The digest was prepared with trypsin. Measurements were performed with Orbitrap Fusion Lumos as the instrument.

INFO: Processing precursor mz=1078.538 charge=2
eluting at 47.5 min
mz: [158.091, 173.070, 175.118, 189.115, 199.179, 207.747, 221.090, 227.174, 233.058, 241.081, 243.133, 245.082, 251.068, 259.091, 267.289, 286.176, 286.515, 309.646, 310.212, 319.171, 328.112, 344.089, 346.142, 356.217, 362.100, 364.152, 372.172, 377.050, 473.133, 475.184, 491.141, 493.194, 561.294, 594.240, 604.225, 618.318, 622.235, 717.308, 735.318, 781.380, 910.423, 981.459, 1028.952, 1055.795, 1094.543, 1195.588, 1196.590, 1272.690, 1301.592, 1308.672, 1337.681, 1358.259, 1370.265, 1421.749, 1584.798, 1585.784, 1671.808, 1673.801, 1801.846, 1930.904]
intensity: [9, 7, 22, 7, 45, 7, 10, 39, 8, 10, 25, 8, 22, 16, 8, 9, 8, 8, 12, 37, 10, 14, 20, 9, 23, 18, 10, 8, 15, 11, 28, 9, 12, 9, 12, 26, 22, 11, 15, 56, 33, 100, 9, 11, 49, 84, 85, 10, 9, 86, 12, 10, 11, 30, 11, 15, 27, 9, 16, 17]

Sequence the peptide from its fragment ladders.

Precursor record: m/z 1078.538 | charge 2+ | neutral mass 2155.061 Da.

Reading the y ions from the C-terminus, with water plus a proton (19.018) as the start:
y1 175.118: +156.100 = R
y3 319.171: +144.053 = perhaps G + S (order unknown)
y5 561.294: +242.123 = perhaps E + L/I, or K + N (order unknown)
y6 618.318: +57.024 = G
y7 781.380: +163.062 = Y
y8 910.423: +129.043 = E
y9 981.459: +71.036 = A
y10 1094.543: +113.084 = L/I
y11 1195.588: +101.045 = T
y12 1308.672: +113.084 = L/I
y13 1421.749: +113.077 = L/I
y14 1584.798: +163.049 = M(+31.99)
Remainder from the last y ion to MH+: 571.27 = residues not identified by this step

Beginning at a proton (1.007), read the b ions from the N-terminus:
b2 227.174: +226.167 = a gap consistent with L/I + L/I
b3 356.217: +129.043 = E
b ion 735.318: +379.101 = residues not identified by this step

b 356.217 plus y 1584.798 differs from the neutral mass plus two protons by 216.06 = perhaps D + T, or E + S (order unknown)

So far the sequence reads (226.167 Da)E(216.06 Da)M[Dioxidation]LLTLAEYG(242.123 Da)(144.053 Da)R, with masses in place of the unread parts. Read L as L or I.

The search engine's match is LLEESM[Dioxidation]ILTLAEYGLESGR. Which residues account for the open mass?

- LL: calculated 226.168, observed 226.167
- ES: calculated 216.075, observed 216.06
- LE: calculated 242.127, observed 242.123
- SG: calculated 144.053, observed 144.053
Peptide mass: 2155.072 Da (calculated).

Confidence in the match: 90%
Assignments: 158.091 [y1-17] | 175.118 [y1] | 199.179 [a2] | 221.090 [int(YG)] | 227.174 [b2] | 233.058 [int(SM[Dioxidation]-18)] | 241.081 [int(EE-18)] | 243.133 [int(LE)] | 251.068 [int(SM[Dioxidation])] | 259.091 [int(EE)] | 286.176 [int(TLA)] | 319.171 [y3] | 346.142 [int(SM[Dioxidation]I-18)] | 356.217 [b3] | 364.152 [int(SM[Dioxidation]I)] | 372.172 [int(LEE)] | 493.194 [int(ESM[Dioxidation]I)] | 561.294 [y5] | 618.318 [y6] | 717.308 [b6-18] | 735.318 [b6] | 781.380 [y7] | 910.423 [y8] | 981.459 [y9] | 1094.543 [y10] | 1195.588 [y11] | 1196.590 [y11 iso1] | 1308.672 [y12] | 1421.749 [y13] | 1584.798 [y14] | 1671.808 [y15]